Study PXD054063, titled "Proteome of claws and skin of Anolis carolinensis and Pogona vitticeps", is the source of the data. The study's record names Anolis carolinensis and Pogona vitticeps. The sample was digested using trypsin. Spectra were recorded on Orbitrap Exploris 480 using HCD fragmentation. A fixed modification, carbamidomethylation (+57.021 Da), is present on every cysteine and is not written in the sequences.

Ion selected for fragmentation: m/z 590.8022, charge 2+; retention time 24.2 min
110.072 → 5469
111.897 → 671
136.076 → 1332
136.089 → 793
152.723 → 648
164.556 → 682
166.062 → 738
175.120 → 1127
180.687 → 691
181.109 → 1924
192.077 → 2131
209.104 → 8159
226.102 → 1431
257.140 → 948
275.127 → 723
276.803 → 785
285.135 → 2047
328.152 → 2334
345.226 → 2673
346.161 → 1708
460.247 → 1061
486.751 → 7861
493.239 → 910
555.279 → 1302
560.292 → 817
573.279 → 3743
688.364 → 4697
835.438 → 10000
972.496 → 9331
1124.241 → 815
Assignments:
- immonium H, 110.07
- y1, 175.12
- a2, 181.11
- b2, 209.10
- internal HF-CO, 257.14
- internal HH, 275.13
- internal HF, 285.14
- b3-H2O, 328.15
- y3, 345.23
- b3, 346.16
- y4, 460.25
- y8^2, 486.75
- b4, 493.24
- y9^2, 555.28
- y6, 688.36
- y7, 835.44
- y8, 972.50
Assignment: AHHFVEDVAR 99%
Calculated monoisotopic mass: 1179.5785 Da; Explained intensity: 80%; Bonds covered: 7 of 9; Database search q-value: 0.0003